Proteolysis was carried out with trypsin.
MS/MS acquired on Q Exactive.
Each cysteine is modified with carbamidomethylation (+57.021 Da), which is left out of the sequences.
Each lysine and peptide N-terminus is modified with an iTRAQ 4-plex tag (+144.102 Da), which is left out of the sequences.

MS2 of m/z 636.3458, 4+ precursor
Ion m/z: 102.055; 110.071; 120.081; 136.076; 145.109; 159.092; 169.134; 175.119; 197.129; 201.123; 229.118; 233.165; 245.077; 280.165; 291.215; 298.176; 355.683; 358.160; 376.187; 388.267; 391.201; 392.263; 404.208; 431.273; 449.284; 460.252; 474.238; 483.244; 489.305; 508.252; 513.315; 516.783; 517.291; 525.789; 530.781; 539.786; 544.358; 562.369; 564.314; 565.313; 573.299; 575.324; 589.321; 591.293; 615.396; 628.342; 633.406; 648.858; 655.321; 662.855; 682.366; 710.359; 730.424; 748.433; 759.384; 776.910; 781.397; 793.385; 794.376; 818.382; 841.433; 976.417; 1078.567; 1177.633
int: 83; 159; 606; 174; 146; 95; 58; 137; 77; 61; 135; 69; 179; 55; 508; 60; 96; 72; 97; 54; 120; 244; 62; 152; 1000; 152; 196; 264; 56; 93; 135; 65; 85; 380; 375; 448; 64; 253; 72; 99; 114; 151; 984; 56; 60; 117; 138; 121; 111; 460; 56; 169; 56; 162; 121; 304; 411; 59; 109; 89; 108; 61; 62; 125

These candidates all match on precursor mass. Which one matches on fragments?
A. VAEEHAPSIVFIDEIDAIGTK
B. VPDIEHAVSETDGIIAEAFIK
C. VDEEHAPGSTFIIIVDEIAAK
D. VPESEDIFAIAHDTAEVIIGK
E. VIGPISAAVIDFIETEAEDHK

Answer: A
The matched b and y ions number 19 for A, 1 for B, 1 for C, 1 for D and 2 for E.

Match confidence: 99%
Fragment matches: 449.284 y3 | 589.321 b10++ | 120.081 imm F | 291.215 y1 | 662.855 b11++ | 539.786 b9++ | 781.397 b6 | 530.781 b9-H2O++ | 776.910 b13++ | 483.244 b8++ | 562.369 y4 | 392.263 y2 | 474.238 b8-H2O++ | 245.077 DE internal | 710.359 b5 | 748.433 y6 | 110.071 imm H | 431.273 y3-H2O | 145.109 tag ion | 633.406 y5 | 229.118 ID internal | 1177.633 b10 | 391.201 b6++ | 573.299 b4 | 841.433 b14++ | 376.187 FID internal | 355.683 b5++ | 102.055 imm E | 358.160 IDE internal | 544.358 y4-H2O | 1078.567 b9 | 201.123 SI internal | 615.396 y5-H2O | 298.176 PSI internal | 682.366 a5 | 730.424 y6-H2O | 280.165 PSI-H2O internal